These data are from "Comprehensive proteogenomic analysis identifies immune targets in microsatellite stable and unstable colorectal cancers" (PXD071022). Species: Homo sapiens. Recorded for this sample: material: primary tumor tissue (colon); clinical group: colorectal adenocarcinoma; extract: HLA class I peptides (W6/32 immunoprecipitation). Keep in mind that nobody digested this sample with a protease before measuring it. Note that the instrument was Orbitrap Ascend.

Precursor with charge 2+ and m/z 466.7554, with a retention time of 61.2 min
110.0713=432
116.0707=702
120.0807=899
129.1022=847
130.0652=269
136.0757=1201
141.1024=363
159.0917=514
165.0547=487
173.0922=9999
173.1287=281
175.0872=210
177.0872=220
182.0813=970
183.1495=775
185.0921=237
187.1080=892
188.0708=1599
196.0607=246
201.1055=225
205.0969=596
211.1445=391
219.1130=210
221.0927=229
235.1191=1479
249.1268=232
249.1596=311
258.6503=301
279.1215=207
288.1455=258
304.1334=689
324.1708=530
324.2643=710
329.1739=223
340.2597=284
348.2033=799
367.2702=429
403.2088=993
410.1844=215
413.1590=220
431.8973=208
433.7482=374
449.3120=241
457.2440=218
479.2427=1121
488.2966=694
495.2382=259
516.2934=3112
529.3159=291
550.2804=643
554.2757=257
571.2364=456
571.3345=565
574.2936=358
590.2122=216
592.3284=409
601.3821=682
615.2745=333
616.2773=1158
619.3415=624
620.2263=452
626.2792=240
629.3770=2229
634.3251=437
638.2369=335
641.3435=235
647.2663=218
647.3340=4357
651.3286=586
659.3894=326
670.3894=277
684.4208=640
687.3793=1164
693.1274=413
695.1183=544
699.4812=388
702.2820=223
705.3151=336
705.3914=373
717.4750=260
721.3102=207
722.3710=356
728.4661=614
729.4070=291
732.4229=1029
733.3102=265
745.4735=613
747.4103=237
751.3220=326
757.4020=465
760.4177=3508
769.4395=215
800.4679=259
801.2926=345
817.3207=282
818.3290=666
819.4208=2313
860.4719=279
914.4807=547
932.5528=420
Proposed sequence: LPAPHIMPG
Confidence: very strong, 99%
Mods: none; Chemical formula: C43H69N11O10S; Calculated monoisotopic mass: 931.4950 Da; Intensity explained: 49%; Bond coverage: 7 of 8; Source protein: Golgi reassembly-stacking protein 2 (GORASP2, Q9H8Y8); Protein's organism: Homo sapiens; Residues the ladder does not order: P8-G9
Annotated peaks:
* 110.07 = imm H
* 173.09 = y2+
* 183.15 = a2+
* 211.14 = b2+
* 258.65 = b5++
* 304.13 = y3+
* 348.20 = internal PHI
* 403.21 = internal PAPH
* 479.24 = internal PHIM
* 488.30 = a5+
* 516.29 = b5+
* 554.28 = y5+
* 601.38 = a6+
* 629.38 = b6+
* 647.33 = internal PAPHIM
* 651.33 = y6+
* 722.37 = y7+
* 732.42 = a7+
* 760.42 = b7+
* 819.42 = y8+